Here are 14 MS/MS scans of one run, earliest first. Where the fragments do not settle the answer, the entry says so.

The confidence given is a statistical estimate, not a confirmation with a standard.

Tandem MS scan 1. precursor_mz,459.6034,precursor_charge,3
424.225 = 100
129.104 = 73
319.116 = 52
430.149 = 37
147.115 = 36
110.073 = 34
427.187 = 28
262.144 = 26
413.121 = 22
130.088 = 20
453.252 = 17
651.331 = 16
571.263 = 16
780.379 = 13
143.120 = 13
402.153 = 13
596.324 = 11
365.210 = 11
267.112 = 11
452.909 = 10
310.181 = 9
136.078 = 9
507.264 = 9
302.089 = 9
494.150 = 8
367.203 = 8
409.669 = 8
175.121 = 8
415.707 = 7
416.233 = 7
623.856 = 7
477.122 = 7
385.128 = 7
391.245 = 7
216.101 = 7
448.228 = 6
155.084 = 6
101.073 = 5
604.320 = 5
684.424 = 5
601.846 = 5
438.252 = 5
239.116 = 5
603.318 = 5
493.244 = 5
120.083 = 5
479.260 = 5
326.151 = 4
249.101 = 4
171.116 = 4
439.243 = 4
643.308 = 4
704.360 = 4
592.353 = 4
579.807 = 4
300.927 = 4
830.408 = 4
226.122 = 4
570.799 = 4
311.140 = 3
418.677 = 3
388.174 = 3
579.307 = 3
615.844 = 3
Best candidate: unidentified

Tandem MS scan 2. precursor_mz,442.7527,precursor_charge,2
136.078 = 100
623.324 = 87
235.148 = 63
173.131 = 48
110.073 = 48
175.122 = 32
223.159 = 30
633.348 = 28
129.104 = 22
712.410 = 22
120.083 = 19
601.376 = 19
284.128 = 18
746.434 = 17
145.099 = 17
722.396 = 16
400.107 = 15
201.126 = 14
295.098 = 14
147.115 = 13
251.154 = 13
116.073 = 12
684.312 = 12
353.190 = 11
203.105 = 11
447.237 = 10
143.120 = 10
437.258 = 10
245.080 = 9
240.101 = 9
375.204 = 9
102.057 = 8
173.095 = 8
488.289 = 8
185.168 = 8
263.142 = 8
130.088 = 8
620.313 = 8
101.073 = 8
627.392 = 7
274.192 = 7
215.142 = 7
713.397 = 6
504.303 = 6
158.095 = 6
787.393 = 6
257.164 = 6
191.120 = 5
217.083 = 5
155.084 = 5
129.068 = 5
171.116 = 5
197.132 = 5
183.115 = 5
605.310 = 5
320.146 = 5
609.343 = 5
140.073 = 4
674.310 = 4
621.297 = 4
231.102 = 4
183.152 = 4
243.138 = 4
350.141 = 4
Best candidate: TAE(-h2o)LIAER, probability 0.85
Peak annotations: 102.057 -> E immonium, 145.099 -> a2, 155.084 -> b2-H2O, 158.095 -> y1-NH3, 173.095 -> b2, 175.122 -> y1, 284.128 -> b3, 375.204 -> y3, 488.289 -> y4, 601.376 -> y5, 712.410 -> y6

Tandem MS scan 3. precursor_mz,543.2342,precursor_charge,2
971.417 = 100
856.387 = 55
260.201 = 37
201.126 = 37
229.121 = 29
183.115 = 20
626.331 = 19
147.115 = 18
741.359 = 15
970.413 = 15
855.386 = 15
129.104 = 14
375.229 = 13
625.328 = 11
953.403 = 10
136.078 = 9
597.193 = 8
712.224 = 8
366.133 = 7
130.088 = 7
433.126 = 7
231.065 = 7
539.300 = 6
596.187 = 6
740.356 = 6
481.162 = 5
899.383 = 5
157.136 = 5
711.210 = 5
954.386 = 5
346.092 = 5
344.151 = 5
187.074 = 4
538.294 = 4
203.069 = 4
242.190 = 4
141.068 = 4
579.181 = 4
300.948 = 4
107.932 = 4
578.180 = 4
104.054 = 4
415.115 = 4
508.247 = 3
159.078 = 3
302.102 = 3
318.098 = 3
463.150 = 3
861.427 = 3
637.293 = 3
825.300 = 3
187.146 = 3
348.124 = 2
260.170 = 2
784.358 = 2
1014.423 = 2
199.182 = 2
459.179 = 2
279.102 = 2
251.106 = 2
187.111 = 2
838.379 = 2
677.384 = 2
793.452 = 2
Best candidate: ADDFETMEK, probability 0.90
Peak annotations: 104.054 -> M immonium, 129.104 -> y1-H2O, 130.088 -> y1-NH3, 147.115 -> y1, 159.078 -> a2, 187.074 -> b2, 302.102 -> b3, 508.247 -> y4, 637.293 -> y5, 784.358 -> y6, 899.383 -> y7, 1014.423 -> y8

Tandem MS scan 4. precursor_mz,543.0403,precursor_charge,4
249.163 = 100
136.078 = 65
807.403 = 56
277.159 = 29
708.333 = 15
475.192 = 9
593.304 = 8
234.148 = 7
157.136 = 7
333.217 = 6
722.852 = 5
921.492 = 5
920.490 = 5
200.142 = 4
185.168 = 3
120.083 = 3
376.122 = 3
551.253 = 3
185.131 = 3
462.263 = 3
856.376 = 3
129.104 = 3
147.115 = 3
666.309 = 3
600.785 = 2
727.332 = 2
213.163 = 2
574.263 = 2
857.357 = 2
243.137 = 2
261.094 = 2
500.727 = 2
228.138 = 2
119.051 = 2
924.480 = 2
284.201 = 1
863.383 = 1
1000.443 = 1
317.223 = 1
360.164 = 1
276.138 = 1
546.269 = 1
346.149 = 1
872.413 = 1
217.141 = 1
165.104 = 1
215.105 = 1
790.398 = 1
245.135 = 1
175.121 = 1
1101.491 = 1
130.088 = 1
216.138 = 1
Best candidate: unassigned

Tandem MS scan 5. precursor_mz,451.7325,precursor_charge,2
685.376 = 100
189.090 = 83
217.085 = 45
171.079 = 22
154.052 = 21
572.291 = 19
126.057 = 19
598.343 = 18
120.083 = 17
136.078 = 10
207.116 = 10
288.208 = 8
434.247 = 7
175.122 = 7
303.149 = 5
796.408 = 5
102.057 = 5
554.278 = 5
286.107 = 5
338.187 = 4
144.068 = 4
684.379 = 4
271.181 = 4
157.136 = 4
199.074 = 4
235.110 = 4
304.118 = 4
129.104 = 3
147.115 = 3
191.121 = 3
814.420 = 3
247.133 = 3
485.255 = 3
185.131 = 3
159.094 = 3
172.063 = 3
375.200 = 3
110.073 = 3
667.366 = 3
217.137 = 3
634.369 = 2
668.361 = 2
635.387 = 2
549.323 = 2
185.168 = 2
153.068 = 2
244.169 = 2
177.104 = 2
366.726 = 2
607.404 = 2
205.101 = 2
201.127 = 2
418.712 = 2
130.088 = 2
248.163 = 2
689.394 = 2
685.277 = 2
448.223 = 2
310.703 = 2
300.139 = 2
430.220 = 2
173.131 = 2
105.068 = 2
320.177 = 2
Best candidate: SESFYRL selected as M+1, probability 0.95
Peak annotations: 102.057 -> E immonium, 120.083 -> F immonium, 136.078 -> Y immonium, 189.090 -> a2, 199.074 -> b2-H2O, 207.116 -> internal-SF-CO, 217.085 -> b2, 235.110 -> internal-SF, 271.181 -> y2-NH3, 286.107 -> b3-H2O, 288.208 -> y2, 304.118 -> b3, 320.177 -> internal-YR, 434.247 -> y3-NH3, 554.278 -> internal-SFYR, 598.343 -> y4, 667.366 -> y5-H2O, 685.376 -> y5, 796.408 -> y6-H2O, 814.420 -> y6

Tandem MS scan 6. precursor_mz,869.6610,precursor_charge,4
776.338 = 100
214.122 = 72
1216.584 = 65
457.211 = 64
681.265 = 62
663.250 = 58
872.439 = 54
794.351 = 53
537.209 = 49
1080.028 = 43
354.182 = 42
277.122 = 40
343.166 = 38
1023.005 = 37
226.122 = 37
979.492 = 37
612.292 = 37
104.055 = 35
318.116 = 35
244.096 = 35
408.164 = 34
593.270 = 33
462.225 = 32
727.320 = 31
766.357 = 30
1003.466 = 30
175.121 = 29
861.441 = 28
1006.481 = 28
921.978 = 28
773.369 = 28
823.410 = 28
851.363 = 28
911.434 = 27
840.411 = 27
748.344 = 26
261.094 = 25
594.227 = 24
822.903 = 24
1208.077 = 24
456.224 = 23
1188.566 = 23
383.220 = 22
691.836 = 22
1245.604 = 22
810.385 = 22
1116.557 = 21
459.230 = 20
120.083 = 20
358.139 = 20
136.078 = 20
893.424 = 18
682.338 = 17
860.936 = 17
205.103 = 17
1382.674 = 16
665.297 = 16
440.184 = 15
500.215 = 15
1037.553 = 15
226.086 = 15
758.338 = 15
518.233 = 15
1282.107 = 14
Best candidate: VNENPQQTMGSENSDVVVYHELYIDNDAHR selected as M+2, probability 0.99
Peak annotations: 104.055 -> M immonium, 136.078 -> Y immonium, 175.121 -> y1, 214.122 -> b2, 226.086 -> internal-NE-H2O, 226.122 -> internal-PQ, 244.096 -> internal-NE, 343.166 -> b3, 354.182 -> internal-PQQ, 358.139 -> internal-NEN, 383.220 -> y3, 440.184 -> b4-NH3, 457.211 -> b4, 612.292 -> y5, 665.297 -> b6-NH3, 682.338 -> y17 3+, 691.836 -> y11 2+, 727.320 -> y6, 773.369 -> y12 2+, 810.385 -> b7, 822.903 -> y13 2+, 823.410 -> y13 2+ M+1, 840.411 -> y7, 872.439 -> y14 2+, 893.424 -> b8-H2O, 911.434 -> b8, 921.978 -> y15 2+, 979.492 -> y16 2+, 1003.466 -> y8, 1006.481 -> y26 3+, 1023.005 -> y17 2+, 1080.028 -> y18 2+, 1116.557 -> y9, 1216.584 -> y21 2+, 1245.604 -> y10, 1282.107 -> y22 2+, 1382.674 -> y11

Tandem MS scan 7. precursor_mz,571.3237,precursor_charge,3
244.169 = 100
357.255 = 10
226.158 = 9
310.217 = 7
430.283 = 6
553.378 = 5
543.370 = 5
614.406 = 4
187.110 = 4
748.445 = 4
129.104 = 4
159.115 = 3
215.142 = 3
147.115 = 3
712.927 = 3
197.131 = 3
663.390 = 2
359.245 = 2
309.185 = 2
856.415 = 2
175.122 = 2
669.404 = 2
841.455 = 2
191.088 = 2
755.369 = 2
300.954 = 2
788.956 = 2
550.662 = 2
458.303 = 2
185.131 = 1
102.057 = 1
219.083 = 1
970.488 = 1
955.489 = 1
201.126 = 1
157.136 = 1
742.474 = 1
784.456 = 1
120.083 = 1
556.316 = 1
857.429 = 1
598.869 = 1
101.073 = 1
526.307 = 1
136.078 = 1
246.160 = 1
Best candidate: unidentified

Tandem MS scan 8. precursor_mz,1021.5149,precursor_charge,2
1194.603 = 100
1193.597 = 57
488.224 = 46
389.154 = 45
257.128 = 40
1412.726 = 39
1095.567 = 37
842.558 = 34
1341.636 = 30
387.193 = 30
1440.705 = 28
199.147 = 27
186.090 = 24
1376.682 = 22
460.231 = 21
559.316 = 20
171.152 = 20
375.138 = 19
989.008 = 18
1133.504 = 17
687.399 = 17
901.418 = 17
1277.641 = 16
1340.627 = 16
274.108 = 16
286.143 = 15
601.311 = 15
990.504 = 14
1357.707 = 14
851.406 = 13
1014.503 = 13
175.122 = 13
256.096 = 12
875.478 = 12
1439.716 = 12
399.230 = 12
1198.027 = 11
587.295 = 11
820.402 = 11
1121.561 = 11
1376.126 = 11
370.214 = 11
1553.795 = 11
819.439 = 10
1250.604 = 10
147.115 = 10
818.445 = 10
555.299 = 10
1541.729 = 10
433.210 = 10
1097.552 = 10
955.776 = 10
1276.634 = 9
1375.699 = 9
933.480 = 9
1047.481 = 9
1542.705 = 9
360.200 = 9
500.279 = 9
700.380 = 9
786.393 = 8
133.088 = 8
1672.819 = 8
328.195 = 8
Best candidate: NAAIN(deam)AEYVGYSTPVAAAMK, probability 0.85
Peak annotations: 147.115 -> y1, 186.090 -> b2, 257.128 -> b3, 286.143 -> internal-STP, 370.214 -> b4, 687.399 -> y7, 875.478 -> y9, 1095.567 -> y11, 1357.707 -> y13, 1672.819 -> y16

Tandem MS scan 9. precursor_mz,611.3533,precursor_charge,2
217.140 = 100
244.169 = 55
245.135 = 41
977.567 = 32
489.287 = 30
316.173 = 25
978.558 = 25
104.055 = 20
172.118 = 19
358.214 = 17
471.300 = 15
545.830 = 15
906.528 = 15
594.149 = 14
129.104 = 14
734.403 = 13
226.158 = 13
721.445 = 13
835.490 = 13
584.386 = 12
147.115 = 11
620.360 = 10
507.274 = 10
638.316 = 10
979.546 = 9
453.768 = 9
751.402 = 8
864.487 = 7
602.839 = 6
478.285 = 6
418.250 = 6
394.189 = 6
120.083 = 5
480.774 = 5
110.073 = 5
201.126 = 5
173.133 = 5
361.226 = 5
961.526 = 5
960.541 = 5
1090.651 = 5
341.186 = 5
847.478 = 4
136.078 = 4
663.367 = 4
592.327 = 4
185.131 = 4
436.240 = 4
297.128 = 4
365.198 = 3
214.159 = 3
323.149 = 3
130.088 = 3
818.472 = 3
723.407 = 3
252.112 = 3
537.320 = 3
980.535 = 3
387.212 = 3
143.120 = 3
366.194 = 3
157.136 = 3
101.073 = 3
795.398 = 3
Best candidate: MLAANHILNPK, probability 0.99
Peak annotations: 104.055 -> M immonium, 110.073 -> H immonium, 129.104 -> y1-H2O, 130.088 -> y1-NH3, 147.115 -> y1, 157.136 -> internal-LA-CO, 185.131 -> internal-LA, 217.140 -> a2, 226.158 -> y2-H2O, 244.169 -> y2, 245.135 -> b2, 252.112 -> internal-NH, 316.173 -> b3, 323.149 -> internal-ANH, 341.186 -> y3-NH3, 358.214 -> y3, 361.226 -> y6 2+, 365.198 -> internal-NHI, 387.212 -> b4, 394.189 -> internal-AANH, 418.250 -> y7 2+, 436.240 -> internal-ANHI, 453.768 -> y8 2+, 471.300 -> y4, 478.285 -> internal-NHIL, 480.774 -> y9-NH3 2+, 489.287 -> y9 2+, 537.320 -> y10-NH3 2+, 545.830 -> y10 2+, 584.386 -> y5, 602.839 -> parent-NH3 2+, 638.316 -> b6, 721.445 -> y6, 723.407 -> a7, 751.402 -> b7, 835.490 -> y7, 864.487 -> b8, 906.528 -> y8, 960.541 -> y9-NH3, 977.567 -> y9, 1090.651 -> y10

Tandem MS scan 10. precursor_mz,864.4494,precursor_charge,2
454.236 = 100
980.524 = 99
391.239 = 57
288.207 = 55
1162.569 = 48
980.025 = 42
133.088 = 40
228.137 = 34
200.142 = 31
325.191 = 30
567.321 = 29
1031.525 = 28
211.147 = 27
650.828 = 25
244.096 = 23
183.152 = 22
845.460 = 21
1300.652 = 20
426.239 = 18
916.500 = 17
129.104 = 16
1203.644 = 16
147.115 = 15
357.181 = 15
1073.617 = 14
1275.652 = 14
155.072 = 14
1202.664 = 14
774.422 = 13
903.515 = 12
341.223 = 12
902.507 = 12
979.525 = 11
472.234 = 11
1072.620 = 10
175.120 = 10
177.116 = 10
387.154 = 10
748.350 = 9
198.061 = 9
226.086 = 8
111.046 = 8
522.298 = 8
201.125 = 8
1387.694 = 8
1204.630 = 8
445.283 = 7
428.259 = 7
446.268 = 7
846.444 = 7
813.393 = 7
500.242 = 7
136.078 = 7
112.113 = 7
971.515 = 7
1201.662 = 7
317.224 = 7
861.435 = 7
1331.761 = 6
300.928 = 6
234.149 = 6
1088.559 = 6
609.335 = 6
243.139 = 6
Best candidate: NIISPN(deam)NLIMSGGSGPR, probability 0.70
Peak annotations: 175.120 -> y1, 200.142 -> a2, 228.137 -> b2, 341.223 -> b3, 428.259 -> b4, 650.828 -> y13 2+, 748.350 -> y8, 861.435 -> y9, 1088.559 -> y11, 1300.652 -> y13, 1387.694 -> y14

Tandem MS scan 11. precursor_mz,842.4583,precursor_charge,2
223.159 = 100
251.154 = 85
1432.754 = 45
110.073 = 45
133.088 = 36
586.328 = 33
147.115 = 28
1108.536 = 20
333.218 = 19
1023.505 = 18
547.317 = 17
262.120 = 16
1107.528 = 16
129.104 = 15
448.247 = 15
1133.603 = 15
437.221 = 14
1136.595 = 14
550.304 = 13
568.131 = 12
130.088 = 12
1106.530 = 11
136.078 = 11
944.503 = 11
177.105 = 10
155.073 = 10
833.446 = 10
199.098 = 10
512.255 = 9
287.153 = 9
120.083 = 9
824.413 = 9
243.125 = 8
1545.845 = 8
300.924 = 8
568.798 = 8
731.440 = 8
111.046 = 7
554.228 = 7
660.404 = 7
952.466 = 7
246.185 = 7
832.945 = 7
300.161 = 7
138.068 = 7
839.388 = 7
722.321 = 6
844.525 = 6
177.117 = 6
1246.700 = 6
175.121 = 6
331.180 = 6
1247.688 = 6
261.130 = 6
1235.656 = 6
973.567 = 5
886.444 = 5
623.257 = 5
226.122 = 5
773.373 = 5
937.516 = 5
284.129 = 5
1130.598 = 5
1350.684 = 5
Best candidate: HIGEIC(cam)ELAIVDSVK selected as M+1, probability 0.99
Peak annotations: 110.073 -> H immonium, 129.104 -> y1-H2O, 130.088 -> y1-NH3, 147.115 -> y1, 223.159 -> a2, 246.185 -> y2, 251.154 -> b2, 300.161 -> internal-IGE, 333.218 -> y3, 437.221 -> b4, 448.247 -> y4, 512.255 -> b9 2+, 547.317 -> y5, 550.304 -> b5, 568.798 -> b10 2+, 660.404 -> y6, 731.440 -> y7, 832.945 -> parent-H2O 2+, 833.446 -> parent-NH3 2+, 839.388 -> b7, 844.525 -> y8, 952.466 -> b8, 973.567 -> y9, 1023.505 -> b9, 1133.603 -> y10, 1136.595 -> b10, 1235.656 -> b11, 1246.700 -> y11, 1350.684 -> b12, 1432.754 -> y13, 1545.845 -> y14

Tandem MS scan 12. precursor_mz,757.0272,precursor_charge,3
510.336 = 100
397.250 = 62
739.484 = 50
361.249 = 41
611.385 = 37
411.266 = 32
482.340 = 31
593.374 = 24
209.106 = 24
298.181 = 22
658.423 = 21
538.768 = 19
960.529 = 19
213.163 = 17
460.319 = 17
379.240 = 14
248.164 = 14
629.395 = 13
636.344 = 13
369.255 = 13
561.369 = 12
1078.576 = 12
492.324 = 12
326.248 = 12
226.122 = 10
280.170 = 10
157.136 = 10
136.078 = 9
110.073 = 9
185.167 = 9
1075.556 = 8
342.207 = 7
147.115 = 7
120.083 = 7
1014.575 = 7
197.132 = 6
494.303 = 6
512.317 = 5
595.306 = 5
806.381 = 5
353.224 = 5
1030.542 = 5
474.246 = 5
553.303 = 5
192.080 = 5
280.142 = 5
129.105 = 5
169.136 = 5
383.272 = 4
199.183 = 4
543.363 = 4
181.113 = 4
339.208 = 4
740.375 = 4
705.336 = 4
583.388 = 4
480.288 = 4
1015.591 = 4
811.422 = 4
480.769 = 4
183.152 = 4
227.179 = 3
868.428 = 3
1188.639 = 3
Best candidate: AIPQIDVFGEDDYTYEEHK, probability 0.35
Peak annotations: 110.073 -> H immonium, 120.083 -> F immonium, 136.078 -> Y immonium, 147.115 -> y1, 157.136 -> a2, 806.381 -> y6

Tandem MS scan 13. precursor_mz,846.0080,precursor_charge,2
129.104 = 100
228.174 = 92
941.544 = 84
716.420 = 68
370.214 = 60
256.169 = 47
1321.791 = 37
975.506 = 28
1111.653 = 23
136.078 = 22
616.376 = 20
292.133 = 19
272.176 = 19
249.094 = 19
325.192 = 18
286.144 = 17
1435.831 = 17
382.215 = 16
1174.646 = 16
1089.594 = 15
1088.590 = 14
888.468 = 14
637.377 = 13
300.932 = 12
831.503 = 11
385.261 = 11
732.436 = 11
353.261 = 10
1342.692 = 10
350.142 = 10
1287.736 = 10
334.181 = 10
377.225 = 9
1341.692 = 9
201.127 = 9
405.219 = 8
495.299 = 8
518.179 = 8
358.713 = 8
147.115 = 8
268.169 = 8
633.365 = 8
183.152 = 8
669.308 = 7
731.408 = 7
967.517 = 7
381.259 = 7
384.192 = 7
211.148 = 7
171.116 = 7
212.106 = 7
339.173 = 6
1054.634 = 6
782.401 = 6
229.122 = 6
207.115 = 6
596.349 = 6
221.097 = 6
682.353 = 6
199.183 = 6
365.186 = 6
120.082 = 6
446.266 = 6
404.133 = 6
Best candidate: (cam)-VVNPLGIPIDGLGEIK, probability 0.75
Peak annotations: 129.104 -> a1, 147.115 -> y1, 171.116 -> internal-LG, 183.152 -> internal-PL-CO, 201.127 -> internal-ID-CO, 211.148 -> internal-PL, 212.106 -> internal-NP, 228.174 -> a2, 229.122 -> internal-ID, 256.169 -> b2, 268.169 -> internal-PLG, 286.144 -> internal-IDG, 325.192 -> internal-NPL, 370.214 -> b3, 382.215 -> internal-NPLG, 446.266 -> y4, 616.376 -> y6, 637.377 -> b6, 731.408 -> y7, 941.544 -> y9, 1054.634 -> y10, 1111.653 -> y11, 1321.791 -> y13, 1435.831 -> y14

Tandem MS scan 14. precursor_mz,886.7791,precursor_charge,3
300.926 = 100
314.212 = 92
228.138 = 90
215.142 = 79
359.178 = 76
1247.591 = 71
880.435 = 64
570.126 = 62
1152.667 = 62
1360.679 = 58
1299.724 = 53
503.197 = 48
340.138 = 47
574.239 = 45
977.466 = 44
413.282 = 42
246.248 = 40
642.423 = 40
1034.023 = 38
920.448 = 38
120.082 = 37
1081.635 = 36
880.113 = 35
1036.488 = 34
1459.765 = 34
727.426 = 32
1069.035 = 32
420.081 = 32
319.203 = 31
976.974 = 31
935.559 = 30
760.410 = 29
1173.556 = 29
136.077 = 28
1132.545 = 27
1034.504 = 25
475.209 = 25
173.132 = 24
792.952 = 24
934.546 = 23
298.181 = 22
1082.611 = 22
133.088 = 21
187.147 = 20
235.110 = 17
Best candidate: QPMYALIGDVTFFHDMNGLLMSR selected as M+2, probability 0.75; alternatively Q(deam)PMYALIGDVTFFHDMNGLLMSR selected as M+1, probability 0.15
Peak annotations (first sequence): 120.082 -> F immonium, 136.077 -> Y immonium, 340.138 -> b3-NH3, 503.197 -> b4-NH3, 574.239 -> b5-NH3, 880.435 -> parent-NH3 3+, 920.448 -> y16 2+, 976.974 -> y17 2+, 1036.488 -> y9, 1069.035 -> y19 2+, 1132.545 -> b20 2+, 1173.556 -> y10

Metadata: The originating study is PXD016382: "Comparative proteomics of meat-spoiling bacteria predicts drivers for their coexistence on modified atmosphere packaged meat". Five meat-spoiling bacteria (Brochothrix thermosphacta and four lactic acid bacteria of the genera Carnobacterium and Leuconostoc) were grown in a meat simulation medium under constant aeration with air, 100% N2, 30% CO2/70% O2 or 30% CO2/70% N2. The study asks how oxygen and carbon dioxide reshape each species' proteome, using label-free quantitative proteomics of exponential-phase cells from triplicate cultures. Digestion enzyme: trypsin. Instrument: Q Exactive HF-X (fragmentation by HCD).